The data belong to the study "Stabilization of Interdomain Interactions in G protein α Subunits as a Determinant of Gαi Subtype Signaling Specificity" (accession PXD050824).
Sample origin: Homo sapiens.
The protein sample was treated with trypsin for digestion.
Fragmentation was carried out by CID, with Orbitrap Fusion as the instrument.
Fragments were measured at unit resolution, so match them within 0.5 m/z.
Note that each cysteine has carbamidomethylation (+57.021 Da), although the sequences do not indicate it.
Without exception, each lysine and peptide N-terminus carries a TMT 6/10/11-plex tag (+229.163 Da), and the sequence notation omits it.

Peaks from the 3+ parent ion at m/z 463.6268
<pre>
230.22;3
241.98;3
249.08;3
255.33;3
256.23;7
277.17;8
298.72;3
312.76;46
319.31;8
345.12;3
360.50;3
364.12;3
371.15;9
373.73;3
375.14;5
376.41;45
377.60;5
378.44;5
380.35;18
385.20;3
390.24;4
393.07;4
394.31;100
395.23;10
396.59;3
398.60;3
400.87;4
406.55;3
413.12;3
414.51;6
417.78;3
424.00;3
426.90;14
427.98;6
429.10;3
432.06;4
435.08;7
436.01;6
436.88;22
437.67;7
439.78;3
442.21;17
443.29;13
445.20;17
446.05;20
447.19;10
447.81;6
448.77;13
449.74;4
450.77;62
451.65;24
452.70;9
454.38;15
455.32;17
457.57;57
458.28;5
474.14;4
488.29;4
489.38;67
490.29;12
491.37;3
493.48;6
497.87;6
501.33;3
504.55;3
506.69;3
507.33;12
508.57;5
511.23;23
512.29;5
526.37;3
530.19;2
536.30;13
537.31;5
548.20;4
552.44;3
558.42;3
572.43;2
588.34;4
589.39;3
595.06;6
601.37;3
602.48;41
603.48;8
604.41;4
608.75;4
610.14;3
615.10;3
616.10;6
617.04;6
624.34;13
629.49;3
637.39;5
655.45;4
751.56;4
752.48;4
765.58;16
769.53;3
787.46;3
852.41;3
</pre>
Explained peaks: 376.41 (y1), 489.38 (y2), 602.48 (y3), 765.58 (y4), 511.23 (b3), 624.34 (b4), 312.76 (b4^2), 787.46 (b5), 394.31 (b5^2), 450.77 (b6^2), 507.33 (b7^2), 457.57 (precursor-H2O^3), 377.60 (y1+i), 490.29 (y2+i), 512.29 (b3+i), 603.48 (y3+i)
What it could be:
* SGHLYIIK (prob. 0.99)
Modifications: only the fixed ones
Chemical formula: C60[13C]8H111N13[15N]2O15
Theoretical neutral mass: 1387.8593 Da
Precursor mass error: -0.5 ppm
Intensity explained: 50%
Cleavages seen: 5 of 7
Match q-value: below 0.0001
Protein match: Transient receptor potential cation channel subfamily M member 7 (TRPM7, Q96QT4)
Position in protein: 1641-1648
Protein's organism: Homo sapiens
Precursor neutral mass: 1387.859 Da